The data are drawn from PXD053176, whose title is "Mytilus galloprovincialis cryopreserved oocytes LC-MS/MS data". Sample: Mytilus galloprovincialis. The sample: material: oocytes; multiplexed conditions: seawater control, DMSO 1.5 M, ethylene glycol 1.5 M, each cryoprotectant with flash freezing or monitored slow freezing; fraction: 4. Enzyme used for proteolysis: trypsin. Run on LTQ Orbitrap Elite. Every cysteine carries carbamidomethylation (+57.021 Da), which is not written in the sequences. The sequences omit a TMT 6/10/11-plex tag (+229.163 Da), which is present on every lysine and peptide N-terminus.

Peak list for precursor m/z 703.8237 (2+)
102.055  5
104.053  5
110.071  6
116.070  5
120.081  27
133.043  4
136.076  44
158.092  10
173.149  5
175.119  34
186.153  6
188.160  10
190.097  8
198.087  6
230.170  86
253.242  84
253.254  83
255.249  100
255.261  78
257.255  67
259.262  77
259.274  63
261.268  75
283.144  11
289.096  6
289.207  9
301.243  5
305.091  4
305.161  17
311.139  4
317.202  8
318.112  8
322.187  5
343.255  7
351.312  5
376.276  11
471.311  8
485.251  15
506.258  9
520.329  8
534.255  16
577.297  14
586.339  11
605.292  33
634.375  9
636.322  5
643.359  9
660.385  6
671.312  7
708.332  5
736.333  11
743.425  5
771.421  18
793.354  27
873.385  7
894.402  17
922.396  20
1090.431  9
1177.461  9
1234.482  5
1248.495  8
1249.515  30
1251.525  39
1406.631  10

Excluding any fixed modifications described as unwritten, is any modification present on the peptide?
Modifications to report: none.

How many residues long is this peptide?
Its length is 10 residues.

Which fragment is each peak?
mz,ion
175.119,y1 +R
322.187,y2 +F
485.251,y3 +Y
671.312,y5 +GE
873.385,y7 +AM
317.202,b1 +S
534.255,b3 +GC
605.292,b4 +A
736.333,b5 +M
793.354,b6 +G
922.396,b7 +E
158.092,y1-NH3
305.161,y2-NH3
289.207,a1
506.258,a3
577.297,a4
708.332,a5
894.402,a7
1406.631,prec
289.096,GCA internal
318.112,MGE internal
102.055,immonium E
104.053,immonium M
120.081,immonium F
133.043,immonium C(cam)
136.076,immonium Y
230.170,tag ion

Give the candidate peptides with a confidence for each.
SGCAMGEYFR
Certainty: 99%
Other candidates: n/a

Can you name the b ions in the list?
b1, b3, b4, b5, b6 and b7.